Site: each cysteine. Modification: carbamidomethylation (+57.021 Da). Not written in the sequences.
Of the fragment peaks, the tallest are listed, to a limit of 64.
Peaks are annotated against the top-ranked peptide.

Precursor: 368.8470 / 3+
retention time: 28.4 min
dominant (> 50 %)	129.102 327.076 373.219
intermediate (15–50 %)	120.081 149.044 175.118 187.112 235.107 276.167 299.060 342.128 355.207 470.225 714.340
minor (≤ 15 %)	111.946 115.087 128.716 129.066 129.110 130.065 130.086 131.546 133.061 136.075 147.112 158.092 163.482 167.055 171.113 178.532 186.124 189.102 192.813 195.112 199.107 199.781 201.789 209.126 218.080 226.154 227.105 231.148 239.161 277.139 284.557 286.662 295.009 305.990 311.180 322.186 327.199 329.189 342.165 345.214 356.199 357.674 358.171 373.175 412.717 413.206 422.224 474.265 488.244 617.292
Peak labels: y(1) +R (175.118); y(2) +T (276.167); y(3) +P (373.219); y(3)^2 (187.112); y(6) +PED (714.340); y(6)^2 (357.674); b(5) (617.292); y(1)-NH3 (158.092); y(3)-H2O (355.207); y(7)-H2O^2 (412.717); y(7)-NH3^2 (413.206); a(2) (235.107); int(PT-CO) (171.113); int(PT) (199.107); int(KP) (226.154); int(PED) (342.128); int(KPED) (470.225); immonium F (120.081)
Candidates: {"N[Deamidated]FKPEDPTR": "confident, 99%"}
PTMs: deamidation on N1; Formula: C48H73N13O17; Precursor mass error: -5.0 ppm; Share of listed intensity explained: 55%; Species: Homo sapiens; Measured neutral mass: 1103.519 Da; Residues whose order the peaks leave open: N1-K3, P4-E5

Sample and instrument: The sample comes from Homo sapiens. The sample was digested using trypsin. The method of fragmentation was HCD.